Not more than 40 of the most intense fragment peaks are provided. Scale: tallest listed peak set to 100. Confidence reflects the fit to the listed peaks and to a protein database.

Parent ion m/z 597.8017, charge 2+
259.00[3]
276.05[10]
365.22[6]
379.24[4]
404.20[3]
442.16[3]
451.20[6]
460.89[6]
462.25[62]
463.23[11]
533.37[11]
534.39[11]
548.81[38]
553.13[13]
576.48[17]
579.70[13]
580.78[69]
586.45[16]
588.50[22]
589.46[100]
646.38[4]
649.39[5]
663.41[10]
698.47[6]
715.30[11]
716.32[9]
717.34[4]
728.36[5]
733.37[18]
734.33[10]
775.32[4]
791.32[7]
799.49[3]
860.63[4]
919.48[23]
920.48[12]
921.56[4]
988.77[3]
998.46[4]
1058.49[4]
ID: FQQQSNPPSR(+6)
Conf.: near certain, 99%
Modifications: a heavy SILAC label on R10
Molecular formula: C44[13C]6H77N17O17
Calculated mass: 1193.5885 Da
Mass error: +0.3 ppm
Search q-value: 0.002
Protein's organism: Homo sapiens
Precursor neutral mass: 1193.589 Da
Residues whose order the peaks leave open: F1-Q2, P8-R10
Interpreted peaks: {"b2-17": 259.00, "b2": 276.05, "y3": 365.22, "b3": 404.20, "y8-18^2": 451.20, "y4": 462.25, "y4 iso1": 463.23, "y5": 576.48, "y6-17": 646.38, "y6": 663.41, "b6-18": 715.30, "b6": 733.37, "b6 iso1": 734.33, "y7": 791.32, "y8": 919.48, "y8 iso1": 920.48}

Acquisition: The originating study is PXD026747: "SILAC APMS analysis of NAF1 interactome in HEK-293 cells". The sample was sourced from Homo sapiens. Conditions of this sample: strain: Flp-In T-REx 293; material: cells; time: 3 h induction. Digestion: trypsin. Mass spectrometer: LTQ Orbitrap Elite. Low-resolution MS/MS; allow 0.5 m/z on fragment masses.